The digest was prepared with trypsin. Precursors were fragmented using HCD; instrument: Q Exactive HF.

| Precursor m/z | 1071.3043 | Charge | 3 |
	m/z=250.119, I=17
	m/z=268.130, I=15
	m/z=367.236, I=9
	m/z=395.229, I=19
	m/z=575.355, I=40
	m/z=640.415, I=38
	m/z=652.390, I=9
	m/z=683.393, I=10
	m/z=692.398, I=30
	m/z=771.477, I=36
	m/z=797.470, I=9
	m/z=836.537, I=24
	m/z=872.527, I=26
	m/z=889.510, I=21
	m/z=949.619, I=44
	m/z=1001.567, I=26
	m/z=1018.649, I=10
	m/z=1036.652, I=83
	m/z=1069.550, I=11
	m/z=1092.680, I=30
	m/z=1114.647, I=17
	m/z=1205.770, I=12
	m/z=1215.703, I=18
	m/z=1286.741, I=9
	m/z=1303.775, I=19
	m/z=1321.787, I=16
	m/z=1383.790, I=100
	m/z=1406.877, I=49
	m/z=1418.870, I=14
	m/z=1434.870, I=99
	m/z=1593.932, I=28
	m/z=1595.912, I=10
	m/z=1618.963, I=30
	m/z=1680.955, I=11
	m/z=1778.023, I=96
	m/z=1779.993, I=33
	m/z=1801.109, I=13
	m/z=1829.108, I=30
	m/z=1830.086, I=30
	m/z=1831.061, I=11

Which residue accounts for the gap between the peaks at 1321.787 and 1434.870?
The gap is 113.083, which matches leucine or isoleucine (L/I), residue mass 113.084.

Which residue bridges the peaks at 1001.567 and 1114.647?
The separation is 113.080, consistent with leucine or isoleucine (L/I) at residue mass 113.084.

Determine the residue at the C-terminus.
Lysine, K.

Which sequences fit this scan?
1. RLGSLLPVLSPTSLPSPLPATLETPVPAFLK | 0.99

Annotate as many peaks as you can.
395.229 internal LPSP, 575.355 y5, 640.415 b6, 652.390 b13-H2O²⁺, 683.393 y13-H2O²⁺, 692.398 y13²⁺, 771.477 y7, 797.470 y15²⁺, 836.537 b8, 872.527 y8, 889.510 y17²⁺, 949.619 b9, 1001.567 y9, 1018.649 b10-H2O, 1036.652 b10, 1114.647 y10, 1215.703 y11, 1286.741 y12, 1303.775 b13-H2O, 1321.787 b13, 1383.790 y13, 1406.877 a14, 1434.870 b14, 1593.932 y15, 1618.963 b16, 1680.955 y16, 1778.023 y17, 1829.108 b18